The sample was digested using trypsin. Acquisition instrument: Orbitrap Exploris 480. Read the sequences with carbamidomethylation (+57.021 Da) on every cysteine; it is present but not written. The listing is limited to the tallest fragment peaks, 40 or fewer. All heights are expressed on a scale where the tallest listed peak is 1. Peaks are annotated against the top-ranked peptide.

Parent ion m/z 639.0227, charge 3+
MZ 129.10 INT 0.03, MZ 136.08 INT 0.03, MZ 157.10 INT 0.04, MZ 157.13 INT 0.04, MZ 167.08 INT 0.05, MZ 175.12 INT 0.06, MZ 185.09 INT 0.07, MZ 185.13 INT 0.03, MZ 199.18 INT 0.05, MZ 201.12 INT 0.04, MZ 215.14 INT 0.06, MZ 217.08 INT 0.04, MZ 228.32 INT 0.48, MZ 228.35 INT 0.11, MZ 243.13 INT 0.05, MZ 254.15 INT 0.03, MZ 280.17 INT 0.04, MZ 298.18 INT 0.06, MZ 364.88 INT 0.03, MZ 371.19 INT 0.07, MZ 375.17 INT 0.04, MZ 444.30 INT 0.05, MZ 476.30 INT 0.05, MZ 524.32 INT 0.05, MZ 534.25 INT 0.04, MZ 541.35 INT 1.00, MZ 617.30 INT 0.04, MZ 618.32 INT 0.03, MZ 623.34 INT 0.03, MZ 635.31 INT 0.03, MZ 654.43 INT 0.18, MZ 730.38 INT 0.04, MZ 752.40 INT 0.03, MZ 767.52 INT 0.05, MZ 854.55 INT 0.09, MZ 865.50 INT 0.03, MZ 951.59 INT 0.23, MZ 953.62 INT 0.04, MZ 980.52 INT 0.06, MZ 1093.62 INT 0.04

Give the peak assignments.
129.10 is internal GV-CO, 136.08 is immonium Y, 157.10 is internal GV, 167.08 is internal PS-H2O, 175.12 is y1, 185.09 is internal PS, 201.12 is internal IS, 215.14 is a2, 217.08 is internal SE, 243.13 is b2, 254.15 is internal PGV, 280.17 is internal PSI-H2O, 298.18 is internal PSI, 371.19 is b3, 444.30 is y4, 476.30 is y9(2+), 524.32 is y5-NH3, 534.25 is b4, 541.35 is y5, 617.30 is b5-H2O, 635.31 is b5, 654.43 is y6, 730.38 is b6-H2O, 767.52 is y7, 854.55 is y8, 951.59 is y9

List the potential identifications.
IEQYTISEPSIIPGVLR (very high)

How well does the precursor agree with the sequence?
The error is 0.0 ppm relative to the theoretical m/z of 639.0227.

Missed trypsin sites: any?
No missed cleavages.

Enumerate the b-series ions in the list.
b2, b3, b4 and b5.

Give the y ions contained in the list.
y1, y4, y5, y6, y7, y8 and y9.